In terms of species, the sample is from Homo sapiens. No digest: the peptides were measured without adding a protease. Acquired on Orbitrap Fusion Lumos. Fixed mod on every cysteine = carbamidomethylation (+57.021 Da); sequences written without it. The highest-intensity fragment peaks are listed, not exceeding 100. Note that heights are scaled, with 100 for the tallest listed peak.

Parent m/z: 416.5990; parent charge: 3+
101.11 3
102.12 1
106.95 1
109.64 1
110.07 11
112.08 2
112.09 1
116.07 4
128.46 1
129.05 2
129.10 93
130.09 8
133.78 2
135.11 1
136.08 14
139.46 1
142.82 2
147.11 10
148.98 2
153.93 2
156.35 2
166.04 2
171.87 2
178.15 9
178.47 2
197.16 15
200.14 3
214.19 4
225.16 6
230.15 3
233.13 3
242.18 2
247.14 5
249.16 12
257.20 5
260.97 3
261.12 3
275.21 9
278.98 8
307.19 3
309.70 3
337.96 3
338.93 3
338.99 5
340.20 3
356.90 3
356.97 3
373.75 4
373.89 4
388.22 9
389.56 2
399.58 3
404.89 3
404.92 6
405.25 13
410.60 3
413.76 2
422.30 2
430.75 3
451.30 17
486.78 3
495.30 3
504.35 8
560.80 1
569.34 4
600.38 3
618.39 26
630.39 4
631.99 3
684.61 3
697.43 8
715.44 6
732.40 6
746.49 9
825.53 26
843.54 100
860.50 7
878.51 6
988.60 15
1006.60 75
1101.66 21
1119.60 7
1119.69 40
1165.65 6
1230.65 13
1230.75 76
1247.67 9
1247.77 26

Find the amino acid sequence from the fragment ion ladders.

The precursor sits at m/z 416.5990 with charge 3+, so the neutral mass is 1246.775 Da.

From a start of water plus a proton (19.018), the y ions read from the C-terminal end:
y1 147.11: +128.09 = K
y2 275.21: +128.10 = K
y4 504.35: +229.14 = tentatively K + T, order unknown
y5 618.39: +114.04 = N
y6 746.49: +128.10 = K
y7 843.54: +97.05 = P
y8 1006.60: +163.06 = Y
y9 1119.69: +113.09 = L/I
Interval from the last y ion to the full peptide (MH+): 128.09 = K

b-ion series, N-terminus onward, starting at 1.007 (a proton):
b2 242.18: +241.17 = tentatively K + L/I, order unknown
b3 405.25: +163.07 = Y
b5 630.39: +225.14 = tentatively K + P, order unknown

Reading, N- to C-terminus: KLYPKN(229.14 Da)KK (unresolved stretches are given as masses). I and L are not distinguished.

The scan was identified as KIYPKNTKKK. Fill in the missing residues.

Gap 229.14 -> TK (229.143)
Its calculated mass is 1246.776 Da, and the precursor gives 1246.775.

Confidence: confident
Labelled peaks:
| m/z | ion |
|---|---|
| 147.11 | y1 |
| 275.21 | y2 |
| 504.35 | y4 |
| 618.39 | y5 |
| 309.70 | y5(2+) |
| 746.49 | y6 |
| 373.75 | y6(2+) |
| 843.54 | y7 |
| 1006.60 | y8 |
| 1119.69 | y9 |
| 242.18 | b2 |
| 405.25 | b3 |
| 630.39 | b5 |
| 129.10 | y1-H2O |
| 130.09 | y1-NH3 |
| 257.20 | y2-H2O |
| 600.38 | y5-H2O |
| 825.53 | y7-H2O |
| 413.76 | y7-NH3(2+) |
| 988.60 | y8-H2O |
| 495.30 | y8-NH3(2+) |
| 225.16 | b2-NH3 |
| 388.22 | b3-NH3 |
| 307.19 | b5-NH3(2+) |
| 101.11 | a1 |
| 214.19 | a2 |
| 410.60 | p-H2O(3+) |
| 1247.77 | p |
| 230.15 | int(TK) |
| 233.13 | int(YP-CO) |
| 261.12 | int(YP) |
| 340.20 | int(PKN) |
| 569.34 | int(PKNTK) |
| 697.43 | int(PKNTKK) |
| 136.08 | Imm-Y |